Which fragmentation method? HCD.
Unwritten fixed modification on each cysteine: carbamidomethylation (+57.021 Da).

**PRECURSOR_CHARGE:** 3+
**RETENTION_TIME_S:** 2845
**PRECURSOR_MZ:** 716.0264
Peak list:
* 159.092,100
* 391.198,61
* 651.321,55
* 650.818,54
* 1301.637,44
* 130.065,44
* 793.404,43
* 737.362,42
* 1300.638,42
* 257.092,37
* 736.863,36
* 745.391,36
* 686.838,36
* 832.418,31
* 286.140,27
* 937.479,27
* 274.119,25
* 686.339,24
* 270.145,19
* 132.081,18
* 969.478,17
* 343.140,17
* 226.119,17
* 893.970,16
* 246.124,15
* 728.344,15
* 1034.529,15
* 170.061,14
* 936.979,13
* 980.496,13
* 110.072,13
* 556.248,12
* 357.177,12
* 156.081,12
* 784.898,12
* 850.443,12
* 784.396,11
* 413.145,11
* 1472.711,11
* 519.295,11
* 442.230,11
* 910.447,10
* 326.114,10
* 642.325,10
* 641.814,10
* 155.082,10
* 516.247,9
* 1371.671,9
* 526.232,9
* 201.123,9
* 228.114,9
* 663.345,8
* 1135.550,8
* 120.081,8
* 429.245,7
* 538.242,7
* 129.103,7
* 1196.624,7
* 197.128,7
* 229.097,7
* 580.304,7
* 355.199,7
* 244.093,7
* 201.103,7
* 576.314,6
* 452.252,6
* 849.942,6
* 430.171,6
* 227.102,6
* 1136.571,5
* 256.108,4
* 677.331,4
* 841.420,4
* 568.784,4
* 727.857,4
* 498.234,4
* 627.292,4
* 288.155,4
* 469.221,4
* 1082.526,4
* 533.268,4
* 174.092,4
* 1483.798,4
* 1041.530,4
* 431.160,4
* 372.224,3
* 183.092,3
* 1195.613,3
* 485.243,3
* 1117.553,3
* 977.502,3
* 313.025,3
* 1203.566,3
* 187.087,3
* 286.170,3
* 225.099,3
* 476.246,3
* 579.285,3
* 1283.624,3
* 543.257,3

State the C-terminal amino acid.
F (phenylalanine).

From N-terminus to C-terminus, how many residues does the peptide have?
Peptide length = 20 residues.

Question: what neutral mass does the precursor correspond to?
Applying (m/z − 1.00728) × 3 yields 2145.057 Da.

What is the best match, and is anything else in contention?
1. WSSSLLTAPSFHSPEKPGAF	0.99

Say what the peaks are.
[(110.072, "immonium H"), (120.081, "immonium F"), (155.082, "internal PG"), (159.092, "immonium W"), (201.123, "internal SL"), (225.099, "internal HS"), (226.119, "internal PGA"), (227.102, "internal PE"), (246.124, "a2"), (256.108, "b2-H2O"), (270.145, "internal TAP"), (274.119, "b2"), (288.155, "internal SSL"), (343.140, "b3-H2O"), (355.199, "internal PEK"), (357.177, "internal TAPS"), (391.198, "y4"), (430.171, "b4-H2O"), (442.230, "internal SPEK"), (452.252, "internal PEKP"), (469.221, "internal PSFH"), (485.243, "y9 2+"), (519.295, "y5"), (543.257, "b5-H2O"), (556.248, "internal PSFHS"), (641.814, "y12-H2O 2+"), (650.818, "y12 2+"), (651.321, "y12 2+ 13C"), (677.331, "y13-H2O 2+"), (686.339, "y13 2+"), (686.838, "y13 2+ 13C"), (727.857, "y14-H2O 2+"), (728.344, "y14-NH3 2+"), (736.863, "y14 2+"), (737.362, "y14 2+ 13C"), (745.391, "y7"), (784.396, "y15-H2O 2+"), (784.898, "y15-NH3 2+"), (793.404, "y15 2+"), (832.418, "y8"), (849.942, "y16 2+"), (850.443, "y16 2+ 13C"), (936.979, "y18 2+"), (937.479, "y18 2+ 13C"), (969.478, "y9"), (980.496, "y19 2+"), (1300.638, "y12"), (1301.637, "y12 13C"), (1371.671, "y13"), (1472.711, "y14")]

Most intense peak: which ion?
The ion immonium W gives the peak at m/z 159.092; it corresponds to the immonium ion of tryptophan.

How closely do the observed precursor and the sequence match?
The error is +2.0 ppm, given a calculated m/z of 716.0250.